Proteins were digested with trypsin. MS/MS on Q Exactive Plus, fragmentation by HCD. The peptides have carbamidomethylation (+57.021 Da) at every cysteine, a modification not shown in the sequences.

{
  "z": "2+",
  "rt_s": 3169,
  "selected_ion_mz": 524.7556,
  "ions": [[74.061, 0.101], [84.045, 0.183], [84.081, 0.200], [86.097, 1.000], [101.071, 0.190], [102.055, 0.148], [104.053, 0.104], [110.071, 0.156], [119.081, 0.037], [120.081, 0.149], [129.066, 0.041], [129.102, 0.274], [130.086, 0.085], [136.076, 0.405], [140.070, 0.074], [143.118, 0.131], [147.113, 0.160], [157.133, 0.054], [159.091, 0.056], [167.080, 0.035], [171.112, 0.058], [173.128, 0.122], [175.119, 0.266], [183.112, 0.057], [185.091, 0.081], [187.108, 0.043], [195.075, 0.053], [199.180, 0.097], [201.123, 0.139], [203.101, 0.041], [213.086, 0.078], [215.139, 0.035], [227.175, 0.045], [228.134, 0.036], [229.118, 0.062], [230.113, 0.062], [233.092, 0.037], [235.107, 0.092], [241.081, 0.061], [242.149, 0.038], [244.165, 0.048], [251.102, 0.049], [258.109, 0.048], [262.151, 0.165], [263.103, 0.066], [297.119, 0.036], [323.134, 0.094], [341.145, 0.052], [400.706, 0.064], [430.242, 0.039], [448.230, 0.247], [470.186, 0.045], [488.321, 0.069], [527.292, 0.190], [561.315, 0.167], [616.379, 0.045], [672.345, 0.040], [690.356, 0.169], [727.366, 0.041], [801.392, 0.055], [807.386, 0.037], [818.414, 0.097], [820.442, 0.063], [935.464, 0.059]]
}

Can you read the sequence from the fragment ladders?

From precursor m/z 524.7556 and charge 2+, the neutral mass comes to 1047.497 Da.

y series, reading in from the C-terminus, initial value water plus a proton (19.018):
y1 175.119: +156.101 = R
y2 262.151: +87.032 = S
y3 448.230: +186.079 = W
y4 561.315: +113.085 = L/I
y5 690.356: +129.041 = E
y6 818.414: +128.058 = Q
From the final y ion to the full peptide (MH+): 230.09 = a gap that may be E + T, or M + V (this step gives no order)

Partial sequence: <230.09>QELWSR. Read L as L or I.

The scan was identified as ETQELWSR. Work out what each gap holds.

230.09 = ET (calculated 230.090)
Peptide mass: 1047.499 Da (calculated).

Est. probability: 99%
Fragment ions:
m/z 86.097: Imm-L/I
m/z 175.119: y1
m/z 448.230: y3
m/z 101.071: Imm-Q
m/z 84.045: Imm-E-H2O
m/z 690.356: y5
m/z 561.315: y4
m/z 262.151: y2
m/z 102.055: a1
m/z 74.061: Imm-T
m/z 818.414: y6
m/z 213.086: b2-H2O
m/z 400.706: y6-H2O++
m/z 159.091: Imm-W
m/z 801.392: y6-NH3
m/z 341.145: b3-H2O
m/z 470.186: b4-H2O
m/z 203.101: a2
m/z 672.345: y5-H2O